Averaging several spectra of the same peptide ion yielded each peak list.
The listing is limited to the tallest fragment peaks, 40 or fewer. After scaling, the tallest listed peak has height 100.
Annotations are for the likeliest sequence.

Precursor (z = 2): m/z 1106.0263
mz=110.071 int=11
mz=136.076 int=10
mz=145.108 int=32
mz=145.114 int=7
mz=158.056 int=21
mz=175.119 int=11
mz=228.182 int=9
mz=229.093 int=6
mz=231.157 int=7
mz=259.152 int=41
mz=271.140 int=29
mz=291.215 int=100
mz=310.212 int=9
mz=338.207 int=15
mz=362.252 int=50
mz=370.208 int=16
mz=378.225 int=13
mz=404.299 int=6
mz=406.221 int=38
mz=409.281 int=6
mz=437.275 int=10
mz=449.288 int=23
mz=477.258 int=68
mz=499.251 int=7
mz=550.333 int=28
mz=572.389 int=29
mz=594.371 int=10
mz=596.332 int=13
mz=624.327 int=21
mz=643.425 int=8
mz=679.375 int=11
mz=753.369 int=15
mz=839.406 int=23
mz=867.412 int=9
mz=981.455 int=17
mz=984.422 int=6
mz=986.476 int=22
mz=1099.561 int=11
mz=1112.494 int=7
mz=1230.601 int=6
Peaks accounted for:
- 291.215: y1 +K(itraq4)
- 362.252: y2 +A
- 449.288: y3 +S
- 550.333: y4 +T
- 679.375: y5 +E
- 839.406: y6 +C(cam)
- 986.476: y7 +F
- 1099.561: y8 +L
- 1230.601: y9 +M
- 259.152: b1 +(itraq4)-N
- 406.221: b2 +F
- 477.258: b3 +A
- 624.327: b4 +F
- 753.369: b5 +E
- 867.412: b6 +N
- 981.455: b7 +N
- 1112.494: b8 +M
- 231.157: a1
- 378.225: a2
- 596.332: a4
- 229.093: internal NN
- 145.108: intact tag
Shortlist:
  (itraq4)-NFAFENNMLFC(cam)ETSAK(itraq4) 0.99
Molecular formula: C92[13C]6H147N23[15N]2O29S2 | Bond coverage: 15 of 15

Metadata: Taxonomy: Plasmodium falciparum. The peptide ions were fragmented by HCD.